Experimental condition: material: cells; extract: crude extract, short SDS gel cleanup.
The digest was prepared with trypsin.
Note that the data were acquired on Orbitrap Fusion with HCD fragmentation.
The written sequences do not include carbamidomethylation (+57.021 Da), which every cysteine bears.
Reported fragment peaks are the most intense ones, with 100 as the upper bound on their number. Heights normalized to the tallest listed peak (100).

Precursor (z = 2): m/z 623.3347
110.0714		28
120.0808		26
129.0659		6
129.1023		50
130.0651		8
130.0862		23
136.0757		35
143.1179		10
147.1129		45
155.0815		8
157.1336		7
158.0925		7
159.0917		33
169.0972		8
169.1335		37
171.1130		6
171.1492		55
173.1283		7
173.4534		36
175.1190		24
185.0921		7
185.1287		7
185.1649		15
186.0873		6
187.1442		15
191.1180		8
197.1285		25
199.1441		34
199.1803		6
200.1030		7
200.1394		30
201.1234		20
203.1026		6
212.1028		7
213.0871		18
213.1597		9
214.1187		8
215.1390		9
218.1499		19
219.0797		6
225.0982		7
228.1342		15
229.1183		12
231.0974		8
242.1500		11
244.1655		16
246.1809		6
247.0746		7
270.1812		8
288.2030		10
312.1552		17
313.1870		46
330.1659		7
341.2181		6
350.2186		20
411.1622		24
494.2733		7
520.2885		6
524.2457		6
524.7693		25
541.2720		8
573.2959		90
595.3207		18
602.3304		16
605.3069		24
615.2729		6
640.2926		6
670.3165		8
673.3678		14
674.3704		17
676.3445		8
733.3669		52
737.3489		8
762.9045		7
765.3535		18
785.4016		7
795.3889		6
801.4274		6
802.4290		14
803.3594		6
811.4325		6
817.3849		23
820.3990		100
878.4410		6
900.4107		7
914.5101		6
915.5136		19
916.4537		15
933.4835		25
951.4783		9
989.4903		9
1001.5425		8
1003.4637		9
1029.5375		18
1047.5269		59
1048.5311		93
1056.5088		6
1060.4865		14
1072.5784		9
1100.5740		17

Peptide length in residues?
12 residues long.

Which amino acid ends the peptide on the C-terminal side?
Arginine (R).

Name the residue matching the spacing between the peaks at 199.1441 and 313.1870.
A residue mass of 114.0429, that of asparagine (N), matches the observed gap of 114.0429.

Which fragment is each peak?
| m/z | ion |
|---|---|
| 175.1190 | y1 +R |
| 605.3069 | y5 |
| 676.3445 | y6 +A |
| 733.3669 | y7 +G |
| 820.3990 | y8 +S |
| 933.4835 | y9 +L |
| 1047.5269 | y10 +N |
| 199.1441 | b2 +VV |
| 313.1870 | b3 +N |
| 158.0925 | y1-NH3 |
| 330.1659 | y6-NH3++ |
| 916.4537 | y9-NH3 |
| 171.1492 | a2 |
| 186.0873 | internal-GAG |

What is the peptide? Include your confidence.
VVNLSGAGMLER
ID confidence: 99%
Not ruled out: none found
Likely co-fragmented peptide: WGWFEGEHAK/2 at m/z 623.79, with y1 147.1129, y2 218.1499, y5 541.2720, y6 670.3165, y7 817.3849, y8 1003.4637, y9 1060.4865